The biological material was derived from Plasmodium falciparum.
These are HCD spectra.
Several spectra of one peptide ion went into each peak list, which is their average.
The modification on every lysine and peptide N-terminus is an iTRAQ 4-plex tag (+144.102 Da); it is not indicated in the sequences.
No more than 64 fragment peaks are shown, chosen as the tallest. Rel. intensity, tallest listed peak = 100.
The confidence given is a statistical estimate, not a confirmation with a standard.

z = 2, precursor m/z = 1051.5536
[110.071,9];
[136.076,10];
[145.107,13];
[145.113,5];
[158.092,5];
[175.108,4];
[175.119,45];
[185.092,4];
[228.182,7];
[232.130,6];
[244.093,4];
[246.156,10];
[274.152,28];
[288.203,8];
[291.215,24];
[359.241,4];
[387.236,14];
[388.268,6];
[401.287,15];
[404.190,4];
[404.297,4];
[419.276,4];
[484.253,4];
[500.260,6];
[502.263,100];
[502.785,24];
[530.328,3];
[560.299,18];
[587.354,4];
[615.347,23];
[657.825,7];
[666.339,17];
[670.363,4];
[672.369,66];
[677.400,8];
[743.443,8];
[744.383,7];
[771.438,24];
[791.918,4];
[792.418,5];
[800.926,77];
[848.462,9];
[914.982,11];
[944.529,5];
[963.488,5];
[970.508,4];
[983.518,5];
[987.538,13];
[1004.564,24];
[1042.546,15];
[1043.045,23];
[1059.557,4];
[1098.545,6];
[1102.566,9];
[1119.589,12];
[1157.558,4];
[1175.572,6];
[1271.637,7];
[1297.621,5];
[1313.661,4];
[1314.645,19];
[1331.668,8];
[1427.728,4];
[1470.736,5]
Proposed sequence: EIDIGVPDDNGRFEILR, probability 99%
Mods: only the fixed ones | Elemental formula: C89[13C]3H148N25[15N]O30 | Calculated mass: 2101.0926 Da | Backbone bonds with an ion: 13 of 16
Assigned peaks:
[110.071,9] = n/a;
[136.076,10] = n/a;
[145.107,13] = cleaved tag;
[145.113,5] = n/a;
[158.092,5] = y1-NH3;
[175.108,4] = n/a;
[175.119,45] = y1;
[185.092,4] = n/a;
[228.182,7] = n/a;
[232.130,6] = n/a;
[244.093,4] = n/a;
[246.156,10] = a1;
[274.152,28] = b1;
[288.203,8] = y2;
[291.215,24] = n/a;
[359.241,4] = a2;
[387.236,14] = b2;
[388.268,6] = n/a;
[401.287,15] = y3;
[404.190,4] = n/a;
[404.297,4] = n/a;
[419.276,4] = n/a;
[484.253,4] = b3-H2O;
[500.260,6] = n/a;
[502.263,100] = b3;
[502.785,24] = y8^2+;
[530.328,3] = y4;
[560.299,18] = y9^2+;
[587.354,4] = a4;
[615.347,23] = b4;
[657.825,7] = y11-NH3^2+;
[666.339,17] = y11^2+;
[670.363,4] = n/a;
[672.369,66] = b5;
[677.400,8] = y5;
[743.443,8] = a6;
[744.383,7] = y13^2+;
[771.438,24] = b6;
[791.918,4] = y14-H2O^2+;
[792.418,5] = y14-NH3^2+;
[800.926,77] = y14^2+;
[848.462,9] = n/a;
[914.982,11] = y16^2+;
[944.529,5] = n/a;
[963.488,5] = n/a;
[970.508,4] = n/a;
[983.518,5] = b8;
[987.538,13] = y8-NH3;
[1004.564,24] = y8;
[1042.546,15] = precursor-H2O^2+;
[1043.045,23] = precursor-NH3^2+;
[1059.557,4] = n/a;
[1098.545,6] = b9;
[1102.566,9] = y9-NH3;
[1119.589,12] = y9;
[1157.558,4] = n/a;
[1175.572,6] = n/a;
[1271.637,7] = n/a;
[1297.621,5] = n/a;
[1313.661,4] = y11-H2O;
[1314.645,19] = y11-NH3;
[1331.668,8] = y11;
[1427.728,4] = n/a;
[1470.736,5] = y13-NH3